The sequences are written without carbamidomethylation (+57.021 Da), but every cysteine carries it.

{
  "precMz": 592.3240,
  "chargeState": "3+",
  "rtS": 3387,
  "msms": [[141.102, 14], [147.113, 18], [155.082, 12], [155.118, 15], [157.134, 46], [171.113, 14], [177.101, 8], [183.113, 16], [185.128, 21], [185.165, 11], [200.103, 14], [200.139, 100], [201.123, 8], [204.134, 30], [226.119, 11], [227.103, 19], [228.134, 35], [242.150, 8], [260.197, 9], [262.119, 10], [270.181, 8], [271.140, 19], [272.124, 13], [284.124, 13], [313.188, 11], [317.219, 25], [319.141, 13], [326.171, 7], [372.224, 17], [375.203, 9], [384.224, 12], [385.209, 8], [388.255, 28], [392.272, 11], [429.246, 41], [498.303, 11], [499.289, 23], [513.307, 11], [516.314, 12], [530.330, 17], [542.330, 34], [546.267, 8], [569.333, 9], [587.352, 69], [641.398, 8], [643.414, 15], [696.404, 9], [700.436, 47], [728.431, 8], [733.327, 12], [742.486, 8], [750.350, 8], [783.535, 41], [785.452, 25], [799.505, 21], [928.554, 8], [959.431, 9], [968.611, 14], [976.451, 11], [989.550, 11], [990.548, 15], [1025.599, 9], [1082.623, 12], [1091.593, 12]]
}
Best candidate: none found

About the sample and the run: Source organism: Arabidopsis thaliana. Freeze-dried seeds extracted in Tris/sucrose/KCl/MgCl2 buffer with cycloheximide and chloramphenicol; chloroform/methanol precipitation; tryptic digest; Oasis HLB SPE cleanup; nanoAcquity 2-D UPLC coupled to Q Exactive HF. Sample conditions: strain: Columbia-0; material: germinating seeds; genotype: wild type; extract: total protein, chloroform/methanol precipitation, tryptic digest. Proteins were digested with trypsin. Setup: Q Exactive HF, HCD.